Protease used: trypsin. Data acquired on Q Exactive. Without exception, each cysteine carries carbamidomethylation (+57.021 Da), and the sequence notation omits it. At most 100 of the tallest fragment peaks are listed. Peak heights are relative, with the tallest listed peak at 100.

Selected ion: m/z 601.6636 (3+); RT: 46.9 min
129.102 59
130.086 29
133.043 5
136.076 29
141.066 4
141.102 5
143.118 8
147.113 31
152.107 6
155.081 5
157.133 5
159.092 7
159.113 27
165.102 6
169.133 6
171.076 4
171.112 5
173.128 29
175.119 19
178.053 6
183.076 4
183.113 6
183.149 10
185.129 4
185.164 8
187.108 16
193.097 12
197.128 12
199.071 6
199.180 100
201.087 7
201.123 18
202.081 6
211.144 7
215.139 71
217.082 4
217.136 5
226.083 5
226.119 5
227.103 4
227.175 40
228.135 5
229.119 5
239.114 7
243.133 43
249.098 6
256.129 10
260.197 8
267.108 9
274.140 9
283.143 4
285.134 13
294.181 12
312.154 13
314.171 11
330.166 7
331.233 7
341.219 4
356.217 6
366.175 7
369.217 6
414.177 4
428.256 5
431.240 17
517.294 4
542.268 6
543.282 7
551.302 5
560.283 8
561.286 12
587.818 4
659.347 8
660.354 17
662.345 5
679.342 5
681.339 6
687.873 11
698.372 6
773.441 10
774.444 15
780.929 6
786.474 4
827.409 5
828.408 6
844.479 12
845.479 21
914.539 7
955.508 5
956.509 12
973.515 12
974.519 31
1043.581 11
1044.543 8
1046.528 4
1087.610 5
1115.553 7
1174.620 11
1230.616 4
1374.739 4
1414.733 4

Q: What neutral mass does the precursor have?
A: 1801.969 Da, the result of (m/z minus 1.00728) times 3.

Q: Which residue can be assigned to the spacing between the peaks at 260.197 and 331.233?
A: That is a gap of 71.036, so it matches alanine (A) (residue mass 71.037).

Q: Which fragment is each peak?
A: 129.102 y1-18, 130.086 y1-17, 147.113 y1, 215.139 a2, 243.133 b2, 256.129 internal SVS-18, 260.197 y2, 274.140 internal SVS, 312.154 b3-18, 314.171 internal EAL, 330.166 b3, 331.233 y3, 517.294 y5, 587.818 y10^2, 687.873 y12^2, 780.929 y14^2, 786.474 y7, 914.539 y8, 1043.581 y9, 1174.620 y10, 1374.739 y12

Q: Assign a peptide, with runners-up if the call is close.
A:
1) LESVSLMEQLRGEALK [very high]

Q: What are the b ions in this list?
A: b2 and b3.